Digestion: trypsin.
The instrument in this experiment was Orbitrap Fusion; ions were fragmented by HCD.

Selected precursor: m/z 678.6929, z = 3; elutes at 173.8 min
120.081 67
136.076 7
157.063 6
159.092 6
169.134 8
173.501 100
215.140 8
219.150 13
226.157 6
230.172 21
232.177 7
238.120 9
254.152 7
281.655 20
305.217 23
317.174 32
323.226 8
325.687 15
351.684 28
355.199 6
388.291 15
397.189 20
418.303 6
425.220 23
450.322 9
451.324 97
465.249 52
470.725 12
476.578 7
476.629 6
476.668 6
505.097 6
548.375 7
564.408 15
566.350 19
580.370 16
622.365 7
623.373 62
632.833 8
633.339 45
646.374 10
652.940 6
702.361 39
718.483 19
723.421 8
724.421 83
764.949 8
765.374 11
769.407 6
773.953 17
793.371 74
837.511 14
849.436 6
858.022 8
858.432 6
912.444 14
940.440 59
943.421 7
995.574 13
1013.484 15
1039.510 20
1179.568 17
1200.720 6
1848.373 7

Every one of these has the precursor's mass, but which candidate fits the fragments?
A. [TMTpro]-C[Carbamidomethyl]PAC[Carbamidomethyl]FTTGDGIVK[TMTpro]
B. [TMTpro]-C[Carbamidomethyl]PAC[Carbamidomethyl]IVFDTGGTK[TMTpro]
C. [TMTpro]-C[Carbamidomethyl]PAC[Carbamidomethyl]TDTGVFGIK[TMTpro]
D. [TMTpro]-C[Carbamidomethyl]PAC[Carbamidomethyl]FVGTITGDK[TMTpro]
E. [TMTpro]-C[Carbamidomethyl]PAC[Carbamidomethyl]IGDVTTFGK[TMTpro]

D: [TMTpro]-C[Carbamidomethyl]PAC[Carbamidomethyl]FVGTITGDK[TMTpro]. Match counts for b and y ions: 5 for A, 4 for B, 5 for C, 11 for D and 4 for E.

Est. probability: 0.99
Annotation:
immonium F 120.081
internal-TI 215.140
whole tag 305.217
y1+ 451.324
b1+ 465.249
y2+ 566.350
y3+ 623.373
b3+ 633.339
y4+ 724.421
a4+ 765.374
b4+ 793.371
y5+ 837.511
a5+ 912.444
b5+ 940.440
y7+ 995.574
b6+ 1039.510
b8-H2O+ 1179.568